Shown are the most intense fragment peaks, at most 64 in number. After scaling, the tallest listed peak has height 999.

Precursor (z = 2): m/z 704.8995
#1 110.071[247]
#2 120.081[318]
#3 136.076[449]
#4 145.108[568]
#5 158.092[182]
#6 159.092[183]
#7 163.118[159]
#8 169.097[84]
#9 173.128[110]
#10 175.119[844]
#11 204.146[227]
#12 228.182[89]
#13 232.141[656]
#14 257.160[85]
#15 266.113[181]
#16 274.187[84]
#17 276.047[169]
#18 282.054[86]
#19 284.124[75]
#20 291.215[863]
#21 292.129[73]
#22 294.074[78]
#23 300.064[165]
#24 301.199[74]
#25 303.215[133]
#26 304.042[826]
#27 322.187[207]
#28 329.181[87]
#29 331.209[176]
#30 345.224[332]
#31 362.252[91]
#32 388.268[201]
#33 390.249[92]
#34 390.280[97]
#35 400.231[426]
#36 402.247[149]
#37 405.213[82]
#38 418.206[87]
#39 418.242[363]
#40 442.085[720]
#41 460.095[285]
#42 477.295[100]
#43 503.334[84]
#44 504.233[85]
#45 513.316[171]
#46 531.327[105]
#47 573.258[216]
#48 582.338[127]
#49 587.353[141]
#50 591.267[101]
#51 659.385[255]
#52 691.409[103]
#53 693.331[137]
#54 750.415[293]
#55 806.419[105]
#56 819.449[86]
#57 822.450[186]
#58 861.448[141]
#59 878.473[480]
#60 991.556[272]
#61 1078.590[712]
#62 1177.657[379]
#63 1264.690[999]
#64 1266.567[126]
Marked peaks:
* 175.119 = y_1
* 274.187 = y_2
* 345.224 = y_3
* 587.353 = y_5
* 750.415 = y_6
* 878.473 = y_7
* 991.556 = y_8
* 1078.590 = y_9
* 1177.657 = y_10
* 232.141 = b_1
* 331.209 = b_2
* 418.242 = b_3
* 531.327 = b_4
* 659.385 = b_5
* 822.450 = b_6
* 158.092 = y_1-NH3
* 257.160 = y_2-NH3
* 861.448 = y_7-NH3
* 400.231 = b_3-H2O
* 513.316 = b_4-H2O
* 204.146 = a_1
* 303.215 = a_2
* 390.249 = a_3
* 503.334 = a_4
* 292.129 = int. QY
* 329.181 = int. SIQ
* 405.213 = int. IQY
* 136.076 = imm(Y)
* 145.108 = tag ion
Top hit: [+144.1021]-SVSIQYLEAVR (confidence 99%)
Mods: an iTRAQ 4-plex tag on the N-terminus
Chemical formula: C60[13C]3H105N16[15N]O19
Matched intensity: 51%
Cleavages seen: 9 of 10
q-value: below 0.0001
Source protein: Aminoacylase-1 (Acy1, Q99JW2)
Protein's organism: Mus musculus

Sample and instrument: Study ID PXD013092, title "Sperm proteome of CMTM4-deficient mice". Sample organism: Mus musculus. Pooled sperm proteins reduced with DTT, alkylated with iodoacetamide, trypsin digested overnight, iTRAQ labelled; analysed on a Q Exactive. Sample conditions: material: sperm; itraq mix: Cmtm4 knockout and wild type. The digestion used trypsin. The instrument was Q Exactive.